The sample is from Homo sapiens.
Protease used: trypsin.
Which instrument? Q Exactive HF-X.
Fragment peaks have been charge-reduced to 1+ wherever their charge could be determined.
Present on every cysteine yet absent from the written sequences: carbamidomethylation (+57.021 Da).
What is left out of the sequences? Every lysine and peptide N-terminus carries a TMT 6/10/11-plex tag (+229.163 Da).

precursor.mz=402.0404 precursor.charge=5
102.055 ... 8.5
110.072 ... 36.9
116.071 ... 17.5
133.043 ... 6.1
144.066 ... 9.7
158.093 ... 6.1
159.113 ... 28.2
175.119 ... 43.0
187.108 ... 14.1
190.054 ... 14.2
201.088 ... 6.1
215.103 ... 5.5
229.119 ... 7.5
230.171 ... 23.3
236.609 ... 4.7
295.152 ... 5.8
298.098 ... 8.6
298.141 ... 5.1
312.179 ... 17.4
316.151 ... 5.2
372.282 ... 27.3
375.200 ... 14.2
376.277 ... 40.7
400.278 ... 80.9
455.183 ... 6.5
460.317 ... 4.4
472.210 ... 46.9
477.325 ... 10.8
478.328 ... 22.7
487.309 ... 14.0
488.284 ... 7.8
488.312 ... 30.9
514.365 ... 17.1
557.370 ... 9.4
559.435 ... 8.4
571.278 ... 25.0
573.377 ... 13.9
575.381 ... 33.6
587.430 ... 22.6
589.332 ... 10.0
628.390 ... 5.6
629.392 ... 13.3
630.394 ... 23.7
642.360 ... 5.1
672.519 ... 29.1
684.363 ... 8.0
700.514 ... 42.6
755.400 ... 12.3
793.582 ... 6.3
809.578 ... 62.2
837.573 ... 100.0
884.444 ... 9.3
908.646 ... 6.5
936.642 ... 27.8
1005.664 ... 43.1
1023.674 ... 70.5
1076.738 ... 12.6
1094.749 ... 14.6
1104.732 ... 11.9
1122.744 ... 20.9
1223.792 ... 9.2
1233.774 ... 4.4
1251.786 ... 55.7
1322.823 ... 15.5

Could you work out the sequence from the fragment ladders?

The uncharged mass of the precursor at m/z 402.0404 (5+) is 2005.166 Da.

y series, C-terminal end first, starting from the mass of water plus a proton (19.018):
y1 175.119: +156.101 = R
y2 312.179: +137.060 = H
y3 472.210: +160.031 = C(+57.02)
y4 571.278: +99.068 = V
y5 684.363: +113.085 = L/I
y6 755.400: +71.037 = A
y7 884.444: +129.044 = E
Gap from the last y ion to MH+: 1121.73 = an unresolved gap

The b-ion series, read from the N-terminus, with a start of 1.007 (one proton):
b1 587.430: +586.423 = K(+229.16) with the terminal +229.16
b2 700.514: +113.084 = L/I
b3 837.573: +137.059 = H
b4 936.642: +99.069 = V
b5 1023.674: +87.032 = S
b6 1122.744: +99.070 = V
b7 1251.786: +129.042 = E
b8 1322.823: +71.037 = A

The matching sequence is KLHVSVEALVCHR, which has a calculated mass of 2005.166 Da. The ladders do not distinguish L from I.

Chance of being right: 99%
Fragment assignments: {"102.055": "immonium E", "110.072": "immonium H", "133.043": "immonium C(cam)", "158.093": "y1-NH3", "159.113": "internal VS-CO", "175.119": "y1", "187.108": "internal VS", "201.088": "internal EA", "229.119": "internal VE", "230.171": "intact tag", "236.609": "y3++", "295.152": "y2-NH3", "298.098": "internal CH", "298.141": "internal SVE-H2O", "312.179": "y2", "316.151": "internal SVE", "455.183": "y3-NH3", "472.210": "y3", "559.435": "a1", "571.278": "y4", "587.430": "b1", "672.519": "a2", "684.363": "y5", "700.514": "b2", "755.400": "y6", "809.578": "a3", "837.573": "b3", "884.444": "y7", "908.646": "a4", "936.642": "b4", "1005.664": "b5-H2O", "1023.674": "b5", "1094.749": "a6", "1104.732": "b6-H2O", "1122.744": "b6", "1223.792": "a7", "1233.774": "b7-H2O", "1251.786": "b7", "1322.823": "b8"}